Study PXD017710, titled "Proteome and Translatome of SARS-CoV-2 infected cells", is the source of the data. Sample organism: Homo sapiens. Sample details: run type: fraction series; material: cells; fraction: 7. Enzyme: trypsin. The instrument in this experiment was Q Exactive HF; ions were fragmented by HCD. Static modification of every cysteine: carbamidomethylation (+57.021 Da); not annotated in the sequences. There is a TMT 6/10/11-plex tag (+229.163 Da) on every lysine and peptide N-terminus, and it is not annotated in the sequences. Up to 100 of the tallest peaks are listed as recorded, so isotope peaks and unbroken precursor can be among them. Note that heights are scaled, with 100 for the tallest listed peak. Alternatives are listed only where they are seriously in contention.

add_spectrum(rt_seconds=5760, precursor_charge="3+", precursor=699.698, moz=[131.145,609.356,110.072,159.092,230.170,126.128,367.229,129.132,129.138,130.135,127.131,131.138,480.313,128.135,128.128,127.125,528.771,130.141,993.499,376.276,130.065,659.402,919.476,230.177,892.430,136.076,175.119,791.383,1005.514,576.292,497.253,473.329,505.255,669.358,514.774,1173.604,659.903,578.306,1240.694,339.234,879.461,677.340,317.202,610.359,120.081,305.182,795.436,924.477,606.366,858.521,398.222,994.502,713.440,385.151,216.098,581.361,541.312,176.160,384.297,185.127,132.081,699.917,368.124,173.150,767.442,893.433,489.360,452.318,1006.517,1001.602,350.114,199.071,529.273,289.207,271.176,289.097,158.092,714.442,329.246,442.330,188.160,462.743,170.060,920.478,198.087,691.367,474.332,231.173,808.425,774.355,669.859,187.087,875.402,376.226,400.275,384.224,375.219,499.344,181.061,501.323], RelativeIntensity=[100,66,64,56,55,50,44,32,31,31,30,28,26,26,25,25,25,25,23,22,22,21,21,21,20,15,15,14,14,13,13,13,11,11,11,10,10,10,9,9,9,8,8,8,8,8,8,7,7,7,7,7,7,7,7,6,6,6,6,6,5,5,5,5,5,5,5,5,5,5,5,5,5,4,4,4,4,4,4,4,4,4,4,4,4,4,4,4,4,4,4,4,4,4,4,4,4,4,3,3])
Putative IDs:
* HIEWES[Dehydrated]VLTNTAGCLR [very likely]
PTMs: dehydration on S6; Elemental formula: C89[13C]4H146N25[15N]O27S; Share of listed intensity explained: 72%; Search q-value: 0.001; Protein's organism: Homo sapiens; Precursor neutral mass: 2096.072 Da; Stretches of unproven order: G13-L15
Interpreted peaks: 110.072 is imm H, 126.128 is reporter, 127.125 is reporter, 127.131 is reporter, 128.128 is reporter, 128.135 is reporter, 129.132 is reporter, 129.138 is reporter, 130.135 is reporter, 130.141 is reporter, 131.138 is reporter, 131.145 is reporter, 158.092 is y1-NH3, 159.092 is imm W, 175.119 is y1, 181.061 is int. ES[Dehydrated]-H2O, 198.087 is int. TN-H2O, 199.071 is int. ES[Dehydrated], 216.098 is int. TN, 230.170 is whole tag, 231.173 is whole tag+i, 271.176 is y2-NH3, 289.097 is int. AGC, 305.182 is b3²⁺, 339.234 is a1, 367.229 is b1, 385.151 is int. WES[Dehydrated], 398.222 is b4²⁺, 452.318 is a2, 462.743 is b5²⁺, 480.313 is b2, 497.253 is b6²⁺, 505.255 is y4, 576.292 is y5, 578.306 is y11-H2O²⁺, 581.361 is a3, 609.356 is b3, 610.359 is b3+i, 677.340 is y6, 767.442 is a4, 774.355 is y7-NH3, 791.383 is y7, 795.436 is b4, 875.402 is y8-NH3, 892.430 is y8, 893.433 is y8+i, 924.477 is b5, 993.499 is b6, 994.502 is b6+i, 1005.514 is y9, 1006.517 is y9+i, 1173.604 is y11